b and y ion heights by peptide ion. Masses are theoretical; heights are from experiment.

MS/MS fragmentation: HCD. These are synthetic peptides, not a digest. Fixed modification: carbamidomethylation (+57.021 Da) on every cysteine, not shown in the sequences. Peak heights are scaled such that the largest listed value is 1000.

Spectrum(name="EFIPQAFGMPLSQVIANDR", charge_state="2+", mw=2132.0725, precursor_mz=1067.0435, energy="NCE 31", mz=[175.119,277.118,290.146,390.202,404.189,475.226,556.807,588.310,686.351,687.378,815.437,833.419,872.446,890.441,902.469,928.988,1015.553,1021.481,1112.606,1243.646,1300.668,1447.736,1518.773,1646.832,1743.885], h=[96,257,22,27,54,165,38,101,21,63,60,15,224,12,101,9,26,13,1000,120,453,312,236,39,193], label=["y1","b2","y2","b3","y3","y4","y10 2+","y5","b6","y6","y7","b7","y16 2+","b8","y8","y17 2+","y9","b9","y10","y11","y12","y13","y14","y15","y16"])

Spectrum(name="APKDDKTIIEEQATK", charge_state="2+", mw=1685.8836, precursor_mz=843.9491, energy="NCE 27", mz=[169.097,447.256,527.246,655.341,705.341,759.904,770.896,808.430,818.425,982.557,1032.557,1160.652,1240.642,1275.679,1390.706], h=[171,177,207,250,272,817,214,1000,250,167,243,166,238,249,254], label=["b2","y4","b5","b6","y6","y13 2+","b14 2+","y14 2+","y7","b9","y9","y10","b11","y11","y12"])

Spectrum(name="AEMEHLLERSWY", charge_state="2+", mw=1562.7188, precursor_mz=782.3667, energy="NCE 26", mz=[182.081,201.087,332.127,368.160,461.170,552.285,555.274,598.229,598.790,611.294,616.807,682.327,691.830,711.313,740.336,746.848,824.397,853.420,953.440,966.504,1103.563,1109.541,1196.573,1232.606,1363.646], h=[108,250,150,88,90,500,172,512,459,356,249,792,1000,571,521,101,263,952,255,830,655,146,208,175,109], label=["y1","b2","b3","y2","b4","y8 2+","b9 2+","b5","b10 2+","y4","y9 2+","y10 2+","b11 2+","b6","y5","y11 2+","b7","y6","b8","y7","y8","b9","b10","y9","y10"])